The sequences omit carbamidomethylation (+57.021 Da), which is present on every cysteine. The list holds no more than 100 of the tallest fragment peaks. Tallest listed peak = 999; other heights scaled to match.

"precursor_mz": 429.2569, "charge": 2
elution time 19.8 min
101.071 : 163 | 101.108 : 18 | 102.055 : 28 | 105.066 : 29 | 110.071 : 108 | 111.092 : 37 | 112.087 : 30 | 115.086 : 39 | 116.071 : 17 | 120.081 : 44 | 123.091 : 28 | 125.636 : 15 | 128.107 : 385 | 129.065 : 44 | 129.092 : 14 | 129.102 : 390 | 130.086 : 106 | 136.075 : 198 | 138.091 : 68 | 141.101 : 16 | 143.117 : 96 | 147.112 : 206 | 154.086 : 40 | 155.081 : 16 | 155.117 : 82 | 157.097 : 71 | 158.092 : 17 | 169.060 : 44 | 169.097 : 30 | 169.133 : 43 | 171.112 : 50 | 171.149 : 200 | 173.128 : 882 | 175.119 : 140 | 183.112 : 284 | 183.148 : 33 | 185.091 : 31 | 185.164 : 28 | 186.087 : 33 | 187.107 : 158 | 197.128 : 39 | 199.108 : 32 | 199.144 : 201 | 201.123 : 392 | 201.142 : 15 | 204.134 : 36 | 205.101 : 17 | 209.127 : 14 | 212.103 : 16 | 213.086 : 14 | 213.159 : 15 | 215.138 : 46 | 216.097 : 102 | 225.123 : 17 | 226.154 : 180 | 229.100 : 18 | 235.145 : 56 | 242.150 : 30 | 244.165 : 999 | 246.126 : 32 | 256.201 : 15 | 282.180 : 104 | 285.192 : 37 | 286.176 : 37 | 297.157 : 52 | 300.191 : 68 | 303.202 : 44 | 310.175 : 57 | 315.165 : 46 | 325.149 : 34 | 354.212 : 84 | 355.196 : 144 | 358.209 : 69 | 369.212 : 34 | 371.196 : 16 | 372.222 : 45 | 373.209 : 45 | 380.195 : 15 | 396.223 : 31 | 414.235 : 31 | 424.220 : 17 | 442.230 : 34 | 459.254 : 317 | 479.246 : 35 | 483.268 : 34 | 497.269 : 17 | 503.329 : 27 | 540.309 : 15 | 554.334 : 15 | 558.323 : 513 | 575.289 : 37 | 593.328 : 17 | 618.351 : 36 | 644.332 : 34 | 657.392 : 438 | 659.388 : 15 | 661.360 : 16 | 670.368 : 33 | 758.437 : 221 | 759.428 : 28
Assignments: 101.071 [immonium Q], 101.108 [immonium K], 116.071 [y1], 173.128 [a2], 183.112 [b2-H2O], 201.123 [b2], 226.154 [y2-H2O], 244.165 [y2], 286.176 [int(TAL)], 354.212 [y3-H2O], 355.196 [y3-NH3], 358.209 [int(TQK)], 372.222 [y3], 414.235 [int(ALTQ)], 657.392 [y6], 758.437 [y7]
Putative IDs:
- VTALTQKP - 95%
Precursor mass error: -3.0 ppm
Precursor neutral mass: 856.499 Da
Termini: one end was not made by the enzyme

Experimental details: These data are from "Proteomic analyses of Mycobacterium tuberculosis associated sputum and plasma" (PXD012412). Species in the dataset: Mycobacterium tuberculosis and Homo sapiens. Sample details: extract: FASP tryptic digest. The digesting enzyme was trypsin. Fragmentation was carried out by HCD, with Q Exactive as the instrument.